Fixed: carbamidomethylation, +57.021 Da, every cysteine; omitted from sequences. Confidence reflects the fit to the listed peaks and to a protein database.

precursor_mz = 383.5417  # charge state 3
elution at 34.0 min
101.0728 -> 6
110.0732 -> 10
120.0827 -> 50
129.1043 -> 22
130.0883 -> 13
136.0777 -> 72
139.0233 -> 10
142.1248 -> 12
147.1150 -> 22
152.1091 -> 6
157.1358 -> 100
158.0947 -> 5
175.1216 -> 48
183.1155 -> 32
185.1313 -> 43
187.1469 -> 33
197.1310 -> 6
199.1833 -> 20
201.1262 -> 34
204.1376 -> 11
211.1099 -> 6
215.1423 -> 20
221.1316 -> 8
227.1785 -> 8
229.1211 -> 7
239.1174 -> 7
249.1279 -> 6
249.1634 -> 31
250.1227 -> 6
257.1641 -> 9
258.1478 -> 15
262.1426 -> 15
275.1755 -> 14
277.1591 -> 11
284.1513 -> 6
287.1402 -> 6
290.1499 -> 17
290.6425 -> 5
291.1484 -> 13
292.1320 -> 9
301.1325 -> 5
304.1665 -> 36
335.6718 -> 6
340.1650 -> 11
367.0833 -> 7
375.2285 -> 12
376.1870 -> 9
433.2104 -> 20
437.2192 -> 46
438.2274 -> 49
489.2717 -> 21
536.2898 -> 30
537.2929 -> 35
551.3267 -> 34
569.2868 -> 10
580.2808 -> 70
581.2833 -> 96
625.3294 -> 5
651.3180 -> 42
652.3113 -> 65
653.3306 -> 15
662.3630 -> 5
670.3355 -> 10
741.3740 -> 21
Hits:
1. TTHIASYLDK | 90%
Mods: none; Formula: C51H81N13O17; Monoisotopic mass: 1147.5873 Da; Precursor mass error: +13.8 ppm; Bonds covered: 5 of 9; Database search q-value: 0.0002; Measured neutral mass: 1147.603 Da
Marked peaks: immonium H = 110.07; y1-H2O = 129.10; y1-NH3 = 130.09; immonium Y = 136.08; y1 = 147.12; y2 = 262.14; y5-H2O^2 = 304.17; b3 = 340.17; y3 = 375.23; y5 = 625.33

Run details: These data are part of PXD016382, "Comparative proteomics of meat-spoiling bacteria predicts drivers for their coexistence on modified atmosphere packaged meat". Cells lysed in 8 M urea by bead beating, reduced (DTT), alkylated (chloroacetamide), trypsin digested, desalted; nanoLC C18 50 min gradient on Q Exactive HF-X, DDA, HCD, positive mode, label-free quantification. The sample: material: bacterial cells; medium: meat simulation medium; time: exponential growth phase. Proteolysis: trypsin. Spectra from Q Exactive HF-X, fragmentation method HCD.